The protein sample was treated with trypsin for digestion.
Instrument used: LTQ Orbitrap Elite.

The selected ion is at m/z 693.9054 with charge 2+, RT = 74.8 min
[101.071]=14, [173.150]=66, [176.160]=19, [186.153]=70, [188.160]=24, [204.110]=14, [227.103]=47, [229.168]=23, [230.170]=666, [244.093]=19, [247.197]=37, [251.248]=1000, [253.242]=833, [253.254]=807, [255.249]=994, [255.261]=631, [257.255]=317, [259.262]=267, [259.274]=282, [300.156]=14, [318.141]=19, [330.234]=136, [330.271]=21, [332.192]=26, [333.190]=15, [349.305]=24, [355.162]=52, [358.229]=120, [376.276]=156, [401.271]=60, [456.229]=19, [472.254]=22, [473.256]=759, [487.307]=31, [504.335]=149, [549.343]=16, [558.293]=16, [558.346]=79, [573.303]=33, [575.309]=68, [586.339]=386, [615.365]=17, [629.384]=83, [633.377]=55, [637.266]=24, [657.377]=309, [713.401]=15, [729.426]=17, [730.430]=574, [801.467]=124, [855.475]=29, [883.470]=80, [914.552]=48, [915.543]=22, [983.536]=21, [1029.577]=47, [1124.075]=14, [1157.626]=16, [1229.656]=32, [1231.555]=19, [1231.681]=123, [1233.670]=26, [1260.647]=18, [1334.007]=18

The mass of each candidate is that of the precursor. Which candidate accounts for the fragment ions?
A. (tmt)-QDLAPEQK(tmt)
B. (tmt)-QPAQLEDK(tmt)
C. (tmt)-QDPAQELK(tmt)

Answer: A

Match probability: 0.99
Labelled peaks:
m/z 376.276: y1
m/z 504.335: y2
m/z 633.377: y3
m/z 730.430: y4
m/z 801.467: y5
m/z 914.552: y6
m/z 1029.577: y7
m/z 358.229: b1
m/z 473.256: b2
m/z 586.339: b3
m/z 657.377: b4
m/z 883.470: b6
m/z 487.307: y2-NH3
m/z 615.365: y3-H2O
m/z 713.401: y4-NH3
m/z 456.229: b2-NH3
m/z 330.234: a1
m/z 558.346: a3
m/z 629.384: a4
m/z 855.475: a6
m/z 300.156: internal-DLA
m/z 355.162: internal-PEQ
m/z 101.071: imm Q
m/z 230.170: cleaved tag